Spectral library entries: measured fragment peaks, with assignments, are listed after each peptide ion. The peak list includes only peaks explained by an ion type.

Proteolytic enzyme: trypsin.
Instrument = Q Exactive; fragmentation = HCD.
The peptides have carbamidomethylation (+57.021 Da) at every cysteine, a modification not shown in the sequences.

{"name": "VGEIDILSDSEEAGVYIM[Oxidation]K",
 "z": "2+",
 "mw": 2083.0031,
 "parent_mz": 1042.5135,
 "mzs": [147.113, 157.097, 258.145, 286.139, 294.147, 300.155, 342.202, 371.228, 399.222, 415.181, 496.239, 506.297, 514.251, 570.294, 627.333, 726.384, 1280.596, 1344.599, 1393.681, 1457.682],
 "intensities": [0.363, 0.277, 0.254, 1.000, 0.618, 0.409, 0.396, 0.277, 0.278, 0.549, 0.292, 0.374, 0.584, 0.699, 0.273, 0.253, 0.490, 0.624, 0.414, 0.561],
 "assignment": ["y1", "b2", "a3", "b3", "y2", "int(GEI)", "int(IDI)", "a4", "b4", "int(GEID)", "b5-H2O", "y4-CH4SO", "b5", "y4", "b6", "y6", "y12-CH4SO", "y12", "y13-CH4SO", "y13"]}
Confidence: 0.99

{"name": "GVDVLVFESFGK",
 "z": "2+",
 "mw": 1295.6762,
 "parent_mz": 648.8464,
 "mzs": [120.081, 129.102, 130.086, 147.113, 157.097, 185.165, 186.123, 187.107, 204.134, 207.112, 213.159, 215.102, 219.149, 235.107, 247.144, 249.123, 272.123, 277.118, 328.186, 343.197, 346.139, 351.202, 360.228, 364.149, 371.192, 376.186, 420.223, 427.254, 438.234, 456.281, 463.217, 484.276, 489.268, 549.266, 567.276, 696.332, 714.344, 813.412, 926.496, 1025.566, 1140.593],
 "intensities": [0.163, 1.000, 0.042, 0.071, 0.504, 0.122, 0.068, 0.386, 0.250, 0.021, 0.127, 0.205, 0.048, 0.020, 0.066, 0.028, 0.924, 0.096, 0.143, 0.208, 0.070, 0.214, 0.023, 0.081, 0.186, 0.032, 0.018, 0.041, 0.297, 0.066, 0.023, 0.072, 0.018, 0.046, 0.148, 0.015, 0.405, 0.370, 0.303, 0.047, 0.095],
 "assignment": ["Imm-F", "a2", "y1-NH3", "y1", "b2", "int(VL-CO)", "y2-H2O", "y2-NH3", "y2", "int(SF-CO)", "int(VL)", "int(VD)", "int(VF-CO)", "int(SF)", "int(VF)", "int(FE-CO)", "b3", "int(FE)", "int(DVL)", "a4", "int(FES-H2O)", "y3", "int(LVF)", "int(FES)", "b4", "int(VFE)", "y4-H2O", "int(VDVL)", "y4", "a5", "int(VFES)", "b5", "int(LVFE)", "y5-H2O", "y5", "y6-H2O", "y6", "y7", "y8", "y9", "y10"]}
Confidence: 0.99

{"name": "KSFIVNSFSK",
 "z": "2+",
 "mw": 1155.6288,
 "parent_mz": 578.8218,
 "mzs": [84.081, 86.097, 101.108, 120.081, 129.102, 130.086, 147.113, 198.123, 199.107, 216.134, 234.144, 301.150, 348.191, 349.150, 363.202, 381.212, 448.291, 468.245, 476.286, 565.260, 569.815, 570.312, 582.287, 681.355, 776.428, 794.439, 941.507, 1010.530, 1028.540],
 "intensities": [1.000, 0.177, 0.081, 0.152, 0.719, 0.084, 0.111, 0.048, 0.042, 0.087, 0.123, 0.016, 0.048, 0.017, 0.024, 0.037, 0.023, 0.056, 0.017, 0.015, 0.020, 0.027, 0.088, 0.128, 0.018, 0.079, 0.097, 0.024, 0.146],
 "assignment": ["Imm-K-NH3", "Imm-L/I", "a1", "Imm-F", "y1-H2O", "y1-NH3", "y1", "b2-H2O", "b2-NH3", "b2", "y2", "int(VNS)", "int(SFI)", "int(NSF)", "b3", "y3", "a4", "y4", "b4", "y5-NH3", "p-H2O^2", "p-NH3^2", "y5", "y6", "b7", "y7", "y8", "b9", "y9"]}
Confidence: 0.99